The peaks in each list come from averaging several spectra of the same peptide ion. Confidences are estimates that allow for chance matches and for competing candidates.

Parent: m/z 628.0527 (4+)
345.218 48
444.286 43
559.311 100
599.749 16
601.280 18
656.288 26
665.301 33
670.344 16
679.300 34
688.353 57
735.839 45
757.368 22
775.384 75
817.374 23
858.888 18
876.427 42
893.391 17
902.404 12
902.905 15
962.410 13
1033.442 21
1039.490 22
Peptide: AAQAAQDGC[Carbamidomethyl]HHPIIYTSEDVVAR
Estimated confidence: fairly confident
Modifications: carbamidomethylation on C9
Chemical formula: C106H165N33O36S
Monoisotopic mass: 2508.1816 Da
Share of listed intensity explained: 86%
Assigned peaks: 345.218 (y3) | 444.286 (y4) | 559.311 (y5) | 688.353 (y6) | 775.384 (y7) | 876.427 (y8) | 1039.490 (y9) | 656.288 (b7) | 679.300 (b13^2) | 735.839 (b14^2) | 817.374 (b15^2) | 1033.442 (b19^2) | 670.344 (y6-H2O) | 757.368 (y7-H2O) | 858.888 (b16-H2O^2) | 902.404 (b17-H2O^2) | 902.905 (b17-NH3^2)

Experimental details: Biological source: Zea mays. Peptides were fragmented with CID.